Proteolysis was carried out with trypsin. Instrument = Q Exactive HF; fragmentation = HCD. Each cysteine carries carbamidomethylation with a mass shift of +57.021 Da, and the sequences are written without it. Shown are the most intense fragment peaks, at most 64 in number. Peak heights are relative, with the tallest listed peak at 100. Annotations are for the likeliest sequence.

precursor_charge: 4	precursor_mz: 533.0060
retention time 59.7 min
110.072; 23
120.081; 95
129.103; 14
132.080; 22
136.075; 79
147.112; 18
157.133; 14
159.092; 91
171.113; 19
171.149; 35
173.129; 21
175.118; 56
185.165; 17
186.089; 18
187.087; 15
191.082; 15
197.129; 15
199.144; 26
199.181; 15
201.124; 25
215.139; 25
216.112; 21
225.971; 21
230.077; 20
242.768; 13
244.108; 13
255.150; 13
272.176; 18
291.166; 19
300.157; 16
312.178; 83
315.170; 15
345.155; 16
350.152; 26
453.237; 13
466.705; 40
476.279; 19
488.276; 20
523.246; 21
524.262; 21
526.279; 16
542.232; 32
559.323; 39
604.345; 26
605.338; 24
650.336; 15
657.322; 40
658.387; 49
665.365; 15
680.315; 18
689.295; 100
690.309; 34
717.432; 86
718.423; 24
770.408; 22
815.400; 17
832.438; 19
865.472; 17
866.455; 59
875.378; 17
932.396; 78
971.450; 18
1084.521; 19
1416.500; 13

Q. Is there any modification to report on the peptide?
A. No, none to report.

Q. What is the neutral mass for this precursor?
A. (m/z − 1.00728) × 4 = 2127.995 Da.

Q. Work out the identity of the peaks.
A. 175.12 = y1 +R, 312.18 = y2 +H, 542.23 = y4 +DD, 689.30 = y5 +F, 345.16 = y5^2, 875.38 = y6 +W, 932.40 = y7 +G, 466.71 = y7^2, 523.25 = y8^2 +I, 680.32 = y11^2 +GQE, 171.11 = b2 +LG, 526.28 = b5 +FHA, 657.32 = b6 +M, 770.41 = b7 +L, 1084.52 = b10 +GQE, 971.45 = y16-NH3^2, 186.09 = int(GQ), 216.11 = int(GW-CO), 244.11 = int(GW), 300.16 = int(EIG), 110.07 = imm. H, 120.08 = imm. F, 159.09 = imm. W

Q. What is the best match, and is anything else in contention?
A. LGFHAMLGQEIGWFDDHR
Confidence: 99%

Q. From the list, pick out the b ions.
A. b2, b5, b6, b7 and b10.